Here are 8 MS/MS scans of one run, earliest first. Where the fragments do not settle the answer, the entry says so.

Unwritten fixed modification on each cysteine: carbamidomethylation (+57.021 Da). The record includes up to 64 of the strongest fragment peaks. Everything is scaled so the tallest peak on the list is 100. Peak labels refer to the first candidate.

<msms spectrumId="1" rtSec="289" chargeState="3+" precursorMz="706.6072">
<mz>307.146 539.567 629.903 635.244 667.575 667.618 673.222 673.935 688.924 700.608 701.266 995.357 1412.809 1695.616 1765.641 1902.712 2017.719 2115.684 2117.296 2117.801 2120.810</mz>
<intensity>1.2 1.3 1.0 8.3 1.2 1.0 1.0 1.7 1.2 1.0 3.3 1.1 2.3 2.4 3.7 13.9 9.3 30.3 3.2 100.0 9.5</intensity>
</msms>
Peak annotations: 307.146 is y2, 673.935 is parent-98^3+, 700.608 is parent-18^3+, 1765.641 is y14, 1902.712 is y15, 2117.801 is parent
Suggested sequence: SQHAEEQSNNGRY(ph)DDCK
ID confidence: tentative, 50%
Other candidates: SQHAEEQS(ph)NNGRYDDCK [doubtful, 5%]
The site of the modification is ambiguous.

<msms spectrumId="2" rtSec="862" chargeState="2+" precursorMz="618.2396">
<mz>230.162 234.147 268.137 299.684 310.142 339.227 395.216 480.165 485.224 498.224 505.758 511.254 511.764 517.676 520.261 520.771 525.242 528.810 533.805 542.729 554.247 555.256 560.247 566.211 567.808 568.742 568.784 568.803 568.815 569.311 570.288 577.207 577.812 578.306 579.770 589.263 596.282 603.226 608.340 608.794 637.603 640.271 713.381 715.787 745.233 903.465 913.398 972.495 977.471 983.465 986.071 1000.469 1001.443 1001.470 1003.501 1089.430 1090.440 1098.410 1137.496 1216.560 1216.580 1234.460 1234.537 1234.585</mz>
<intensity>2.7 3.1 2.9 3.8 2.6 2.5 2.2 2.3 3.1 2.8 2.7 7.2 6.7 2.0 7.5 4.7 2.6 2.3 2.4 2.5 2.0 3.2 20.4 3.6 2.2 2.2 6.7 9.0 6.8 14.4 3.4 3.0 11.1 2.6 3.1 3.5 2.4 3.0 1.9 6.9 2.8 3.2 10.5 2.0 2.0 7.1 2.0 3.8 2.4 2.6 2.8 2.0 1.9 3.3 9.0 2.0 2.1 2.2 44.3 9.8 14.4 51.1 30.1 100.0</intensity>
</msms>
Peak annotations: 498.224 is b5, 640.271 is y6-98, 913.398 is y9-98, 1098.410 is y10
Suggested sequence: HSSSVS(ph)LSS(ph)GK
ID confidence: doubtful, 30%
Other candidates: HSSSVS(ph)LS(ph)SGK [doubtful, 25%]; HSSSVSLS(ph)S(ph)GK [doubtful, 15%]
The site of the modification is ambiguous.

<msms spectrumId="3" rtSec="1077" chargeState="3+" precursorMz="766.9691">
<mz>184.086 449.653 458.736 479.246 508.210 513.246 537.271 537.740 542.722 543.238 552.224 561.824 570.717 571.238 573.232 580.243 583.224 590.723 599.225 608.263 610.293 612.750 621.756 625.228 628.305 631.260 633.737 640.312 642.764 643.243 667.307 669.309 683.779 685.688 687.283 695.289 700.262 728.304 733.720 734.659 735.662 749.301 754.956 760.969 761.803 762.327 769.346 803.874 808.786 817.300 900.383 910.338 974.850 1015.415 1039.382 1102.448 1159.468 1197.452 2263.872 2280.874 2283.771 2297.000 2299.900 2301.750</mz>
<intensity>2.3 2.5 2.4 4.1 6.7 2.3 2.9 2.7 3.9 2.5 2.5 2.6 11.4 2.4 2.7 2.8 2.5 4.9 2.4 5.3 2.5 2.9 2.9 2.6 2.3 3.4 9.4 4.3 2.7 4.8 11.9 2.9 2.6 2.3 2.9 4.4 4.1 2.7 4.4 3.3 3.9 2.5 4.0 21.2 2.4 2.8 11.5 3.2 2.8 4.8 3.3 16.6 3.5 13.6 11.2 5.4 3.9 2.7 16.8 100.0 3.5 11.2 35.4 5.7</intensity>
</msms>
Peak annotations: 479.246 is y5, 508.210 is b9^2+, 542.722 is b10-18^2+, 570.717 is y10^2+, 571.238 is b11-18^2+, 580.243 is b11^2+, 590.723 is y11-17^2+, 599.225 is y11^2+, 610.293 is y6, 621.756 is b12-18^2+, 633.737 is y12-18^2+, 640.312 is b6, 667.307 is y7, 695.289 is b13^2+, 700.262 is y13^2+, 760.969 is parent-18^3+, 769.346 is b7, 900.383 is b8, 910.338 is y8, 1015.415 is b9, 1039.382 is y9, 1102.448 is b10, 1159.468 is b11, 1197.452 is y11
Suggested sequence: VSTHSQEMDSGTEY(ph)GMGSSTK
ID confidence: confident, 99%
Other candidates: -
Cleavages seen: 11 of 20

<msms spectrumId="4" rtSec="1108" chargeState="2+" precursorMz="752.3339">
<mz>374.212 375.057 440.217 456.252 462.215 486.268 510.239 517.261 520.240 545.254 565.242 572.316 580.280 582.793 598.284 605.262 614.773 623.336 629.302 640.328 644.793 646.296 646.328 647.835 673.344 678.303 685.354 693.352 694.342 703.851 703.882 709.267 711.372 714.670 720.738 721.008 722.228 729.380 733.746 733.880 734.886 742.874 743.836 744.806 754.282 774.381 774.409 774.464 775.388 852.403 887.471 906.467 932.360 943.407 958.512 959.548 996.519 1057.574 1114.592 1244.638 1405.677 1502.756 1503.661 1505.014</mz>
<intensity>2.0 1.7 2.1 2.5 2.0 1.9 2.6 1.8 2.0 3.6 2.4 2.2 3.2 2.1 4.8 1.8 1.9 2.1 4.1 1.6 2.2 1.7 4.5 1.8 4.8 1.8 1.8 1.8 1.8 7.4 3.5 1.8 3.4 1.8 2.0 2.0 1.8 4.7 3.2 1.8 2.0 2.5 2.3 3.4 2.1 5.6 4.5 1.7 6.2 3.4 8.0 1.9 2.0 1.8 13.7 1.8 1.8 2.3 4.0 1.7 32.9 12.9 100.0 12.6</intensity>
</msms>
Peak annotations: 565.242 is y5, 852.403 is y8, 1503.661 is parent
Suggested sequence: KQDLS(ph)SSLTDDSK
ID confidence: doubtful, 20%
Other candidates: KQDLSS(ph)SLTDDSK [doubtful, 20%]; KQDLSSS(ph)LTDDSK [doubtful, 15%]
The site of the modification is ambiguous.

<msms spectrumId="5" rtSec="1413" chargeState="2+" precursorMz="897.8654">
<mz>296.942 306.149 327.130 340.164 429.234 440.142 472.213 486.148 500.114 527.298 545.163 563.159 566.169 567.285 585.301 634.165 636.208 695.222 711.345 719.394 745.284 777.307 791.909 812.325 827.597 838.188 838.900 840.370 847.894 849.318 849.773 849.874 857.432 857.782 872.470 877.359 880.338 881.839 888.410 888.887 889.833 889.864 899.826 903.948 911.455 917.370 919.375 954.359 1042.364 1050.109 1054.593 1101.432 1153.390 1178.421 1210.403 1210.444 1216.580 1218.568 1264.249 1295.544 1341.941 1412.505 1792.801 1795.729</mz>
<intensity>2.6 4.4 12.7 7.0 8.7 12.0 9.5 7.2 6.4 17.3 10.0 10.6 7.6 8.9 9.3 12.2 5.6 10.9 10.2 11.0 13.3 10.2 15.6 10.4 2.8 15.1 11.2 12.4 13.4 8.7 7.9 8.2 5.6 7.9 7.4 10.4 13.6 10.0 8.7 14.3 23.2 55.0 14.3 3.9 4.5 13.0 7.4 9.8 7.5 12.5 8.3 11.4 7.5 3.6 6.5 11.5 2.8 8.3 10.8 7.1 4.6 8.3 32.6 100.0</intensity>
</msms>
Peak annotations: 472.213 is b4, 567.285 is b5-18, 585.301 is b5, 711.345 is b7-18, 954.359 is b8-18, 1101.432 is b9, 1153.390 is y9, 1210.444 is y10
Suggested sequence: NQQTLGSY(ph)ECGICGK
ID confidence: leaning, 75%
Other candidates: NQQTLGS(ph)YECGICGK [doubtful, 15%]
The site of the modification is ambiguous.

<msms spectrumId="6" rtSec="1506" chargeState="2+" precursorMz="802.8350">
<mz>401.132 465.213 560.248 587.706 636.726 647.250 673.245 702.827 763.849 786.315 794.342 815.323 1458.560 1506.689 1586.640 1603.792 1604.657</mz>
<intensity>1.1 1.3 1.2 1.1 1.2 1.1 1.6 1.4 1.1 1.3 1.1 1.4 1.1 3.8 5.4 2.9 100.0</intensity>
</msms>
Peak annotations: 465.213 is y7-17^2+, 560.248 is y4, 673.245 is b10^2+, 815.323 is b6, 1458.560 is b11, 1604.657 is parent
Suggested sequence: MGNIY(ph)RTEY(ph)GLK
ID confidence: fairly confident, 85%
Other candidates: -
Cleavages seen: 4 of 11

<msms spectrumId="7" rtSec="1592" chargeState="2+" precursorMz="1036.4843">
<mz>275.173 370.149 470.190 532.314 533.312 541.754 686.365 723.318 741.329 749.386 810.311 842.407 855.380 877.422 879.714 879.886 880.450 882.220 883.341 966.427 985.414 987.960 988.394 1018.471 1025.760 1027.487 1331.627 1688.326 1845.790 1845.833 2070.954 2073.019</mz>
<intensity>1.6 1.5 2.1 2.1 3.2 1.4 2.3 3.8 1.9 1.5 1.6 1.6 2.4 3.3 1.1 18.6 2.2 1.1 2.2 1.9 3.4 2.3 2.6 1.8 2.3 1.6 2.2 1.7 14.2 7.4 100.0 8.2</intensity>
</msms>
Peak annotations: 275.173 is y2, 532.314 is y5, 723.318 is b6-18, 741.329 is b6, 877.422 is y8, 879.886 is y15^2+, 966.427 is b8, 1027.487 is parent-18^2+, 1331.627 is y12, 1845.790 is y16
Suggested sequence: LLSPY(ph)SPQTQETDSAVQK
ID confidence: fairly confident, 90%
Other candidates: -
Cleavages seen: 7 of 17

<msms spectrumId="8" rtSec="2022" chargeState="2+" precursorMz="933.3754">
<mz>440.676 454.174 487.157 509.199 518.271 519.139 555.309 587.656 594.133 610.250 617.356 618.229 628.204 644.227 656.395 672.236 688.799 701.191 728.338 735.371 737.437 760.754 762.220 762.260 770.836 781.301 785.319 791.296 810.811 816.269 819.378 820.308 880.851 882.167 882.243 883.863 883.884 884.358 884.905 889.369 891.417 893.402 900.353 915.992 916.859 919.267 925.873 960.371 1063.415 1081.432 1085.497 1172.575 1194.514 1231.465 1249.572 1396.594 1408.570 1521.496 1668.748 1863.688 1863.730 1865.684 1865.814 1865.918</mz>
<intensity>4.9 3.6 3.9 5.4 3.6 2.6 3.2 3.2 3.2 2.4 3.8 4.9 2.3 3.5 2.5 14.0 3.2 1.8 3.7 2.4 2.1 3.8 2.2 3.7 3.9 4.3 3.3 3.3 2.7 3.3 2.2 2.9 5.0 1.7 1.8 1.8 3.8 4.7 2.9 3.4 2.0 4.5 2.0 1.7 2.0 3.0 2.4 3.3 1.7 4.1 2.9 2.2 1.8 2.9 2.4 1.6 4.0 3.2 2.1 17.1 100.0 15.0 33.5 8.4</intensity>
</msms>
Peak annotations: 672.236 is b5, 688.799 is y12-18^2+, 785.319 is b6, 810.811 is y13-17^2+, 900.353 is b7, 1063.415 is y9-18, 1081.432 is y9, 1194.514 is y10
Suggested sequence: DLY(ph)EAIDSEGHSYMR
ID confidence: tentative, 60%
Other candidates: -

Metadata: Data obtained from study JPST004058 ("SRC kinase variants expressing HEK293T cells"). Taxonomy: Homo sapiens. Recorded for this sample: strain: HEK293T; material: cell lysate; extract: TiO2 phosphopeptide enrichment. Protein cleavage by trypsin.